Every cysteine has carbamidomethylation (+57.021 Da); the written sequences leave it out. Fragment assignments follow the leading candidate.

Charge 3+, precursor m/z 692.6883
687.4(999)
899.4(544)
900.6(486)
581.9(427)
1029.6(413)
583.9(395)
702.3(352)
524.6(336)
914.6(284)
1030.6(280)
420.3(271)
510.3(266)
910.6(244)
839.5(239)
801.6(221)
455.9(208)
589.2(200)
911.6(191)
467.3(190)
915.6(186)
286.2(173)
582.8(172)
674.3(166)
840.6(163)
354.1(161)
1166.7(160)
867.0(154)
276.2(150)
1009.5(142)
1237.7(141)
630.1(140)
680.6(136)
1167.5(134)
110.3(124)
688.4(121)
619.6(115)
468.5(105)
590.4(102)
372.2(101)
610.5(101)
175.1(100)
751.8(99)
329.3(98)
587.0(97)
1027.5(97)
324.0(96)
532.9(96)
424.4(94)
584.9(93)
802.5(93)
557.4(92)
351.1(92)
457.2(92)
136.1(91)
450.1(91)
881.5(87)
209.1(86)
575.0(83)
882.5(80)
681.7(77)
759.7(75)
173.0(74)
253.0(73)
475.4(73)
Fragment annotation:
175.1 y1
173.0 y3^2
687.4 y6
914.6 y8
1029.6 y9
1166.7 y10
583.9 y10^2
1237.7 y11
619.6 y11^2
475.4 b4
589.2 b5
702.3 b6
839.5 b7
910.6 b8
455.9 b8^2
524.6 b9^2
581.9 b10^2
759.7 b13^2
420.3 b7^2 or b11-H2O^3
801.6 y7 or y14^2
110.3 imm(H)
590.4 b5 iso1
688.4 y6 iso1
840.6 b7 iso1
915.6 y8 iso1
1030.6 y9 iso1
1167.5 y10 iso1
Possible identities: {"RGFNNIHAHDLNEVNLGR": "99%"}
Modifications: none
Molecular formula: C88H138N32O27
Precursor mass error: +1.0 ppm
Explained intensity: 55%
Bond coverage: 11 of 17
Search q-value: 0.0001
Species: Methylorubrum extorquens
Measured neutral mass: 2075.043 Da
Residues whose order the peaks leave open: R1-N4, L11-N12, V14-N15, L16-G17

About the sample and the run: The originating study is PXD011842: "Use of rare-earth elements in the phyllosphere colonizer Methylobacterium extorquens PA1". This one is from Methylorubrum extorquens PA1. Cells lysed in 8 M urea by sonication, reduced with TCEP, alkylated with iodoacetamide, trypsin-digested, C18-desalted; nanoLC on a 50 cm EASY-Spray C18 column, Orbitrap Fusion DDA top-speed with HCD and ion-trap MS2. Sample details: strain: PA1; material: bacterial cells. Proteolytic enzyme: trypsin. Data were collected with HCD fragmentation on Orbitrap Fusion. Fragment masses are of low resolution, good to about 0.5 m/z.